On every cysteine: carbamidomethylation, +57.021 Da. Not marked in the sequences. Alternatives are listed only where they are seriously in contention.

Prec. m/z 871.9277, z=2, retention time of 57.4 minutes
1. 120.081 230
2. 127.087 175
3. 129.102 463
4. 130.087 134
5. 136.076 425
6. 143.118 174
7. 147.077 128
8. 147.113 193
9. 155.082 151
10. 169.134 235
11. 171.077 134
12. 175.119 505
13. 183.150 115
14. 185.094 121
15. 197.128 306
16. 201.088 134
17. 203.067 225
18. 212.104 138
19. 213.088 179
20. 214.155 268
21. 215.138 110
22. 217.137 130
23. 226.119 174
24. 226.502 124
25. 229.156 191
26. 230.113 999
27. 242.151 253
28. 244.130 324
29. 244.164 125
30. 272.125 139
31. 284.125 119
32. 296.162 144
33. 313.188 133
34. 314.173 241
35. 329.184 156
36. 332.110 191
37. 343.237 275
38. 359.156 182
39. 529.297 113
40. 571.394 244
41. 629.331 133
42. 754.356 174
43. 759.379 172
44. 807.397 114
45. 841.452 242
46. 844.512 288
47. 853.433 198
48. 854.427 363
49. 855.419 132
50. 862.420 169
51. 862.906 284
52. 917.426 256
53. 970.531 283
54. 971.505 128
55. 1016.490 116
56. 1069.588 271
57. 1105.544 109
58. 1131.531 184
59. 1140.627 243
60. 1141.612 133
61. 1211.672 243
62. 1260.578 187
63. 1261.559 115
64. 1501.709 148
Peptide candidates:
1) QLAGIEDVYTSSSGSTK (almost certain, 99%)
Mods: none
Matched intensity: 23%
Cleavages seen: 8 of 16
Residues whose order the peaks leave open: Q1-L2, G4-I5, T10-T16
Fragment ions: 147.113 = y1 +K; 754.356 = y8; 917.426 = y9 +Y; 1016.490 = y10 +V; 1131.531 = y11 +D; 1260.578 = y12 +E; 1501.709 = y15 +AGI; 242.151 = b2 +QL; 313.188 = b3 +A; 129.102 = y1-H2O; 130.087 = y1-NH3; 296.162 = b3-NH3; 214.155 = a2; 136.076 = immonium Y

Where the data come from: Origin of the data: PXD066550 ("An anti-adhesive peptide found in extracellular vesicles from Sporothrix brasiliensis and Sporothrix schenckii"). Sample organism: Sporothrix sp. EVs lyophilized, bead-lysed in 8 M urea, reduced (DTT), alkylated (iodoacetamide), trypsin-digested, stage-tip desalted; nanoLC C18 90-min gradient on Orbitrap Exploris 480, DDA with HCD. The protein sample was treated with trypsin for digestion. Run on Orbitrap Exploris 480, fragmented with HCD.